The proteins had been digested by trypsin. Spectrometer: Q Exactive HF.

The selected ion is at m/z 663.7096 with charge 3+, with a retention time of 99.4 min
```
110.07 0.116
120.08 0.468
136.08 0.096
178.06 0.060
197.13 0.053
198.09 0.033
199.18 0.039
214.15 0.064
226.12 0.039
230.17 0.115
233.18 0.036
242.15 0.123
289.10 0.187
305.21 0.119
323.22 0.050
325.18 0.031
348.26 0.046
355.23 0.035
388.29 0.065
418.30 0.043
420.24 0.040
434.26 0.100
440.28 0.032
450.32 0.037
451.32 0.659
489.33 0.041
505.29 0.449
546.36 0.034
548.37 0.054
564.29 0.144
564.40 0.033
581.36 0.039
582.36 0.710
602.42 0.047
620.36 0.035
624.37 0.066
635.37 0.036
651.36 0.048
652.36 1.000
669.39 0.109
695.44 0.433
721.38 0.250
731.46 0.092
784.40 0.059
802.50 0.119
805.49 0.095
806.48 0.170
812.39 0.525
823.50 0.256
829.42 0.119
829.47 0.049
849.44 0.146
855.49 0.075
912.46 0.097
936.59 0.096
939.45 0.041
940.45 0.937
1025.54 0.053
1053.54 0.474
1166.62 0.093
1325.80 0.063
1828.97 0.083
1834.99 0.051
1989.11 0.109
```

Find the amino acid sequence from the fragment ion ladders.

The neutral mass is 1988.107 Da for the 3+ precursor at m/z 663.7096.

y series, C-terminal residue first, counted from water plus a proton (19.018):
y1 451.32: +432.30 = K(+304.21)
y2 582.36: +131.04 = M
y3 695.44: +113.08 = L/I
y4 823.50: +128.06 = Q
y5 936.59: +113.09 = L/I
Spacing between the final y ion and MH+: 1052.52 = a stretch that the mass alone does not identify

From the N-terminus, the b series, with one proton (1.007) as its origin:
b1 434.26: +433.25 = E with the terminal +304.21
b2 505.29: +71.03 = A
b3 652.36: +147.07 = F
b4 812.39: +160.03 = C(+57.02)
b5 940.45: +128.06 = Q
b6 1053.54: +113.09 = L/I
b7 1166.62: +113.08 = L/I

Match: [+304.2071]-EAFC[+57.0215]QLLQLMK[+304.2071], calculated mass 1988.108 Da. Note that the steps do not separate L from I.

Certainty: 0.99
Annotation: 120.08 (immonium F) | 214.15 (int QL-CO) | 242.15 (int QL) | 289.10 (int C[+57.0215]Q) | 305.21 (whole tag) | 355.23 (int QLL) | 434.26 (b1) | 451.32 (y1) | 505.29 (b2) | 582.36 (y2) | 624.37 (a3) | 652.36 (b3) | 669.39 (y8²⁺) | 695.44 (y3) | 784.40 (a4) | 805.49 (y4-H2O) | 806.48 (y4-NH3) | 812.39 (b4) | 823.50 (y4) | 912.46 (a5) | 936.59 (y5) | 940.45 (b5) | 1025.54 (a6) | 1053.54 (b6) | 1166.62 (b7) | 1989.11 (precursor)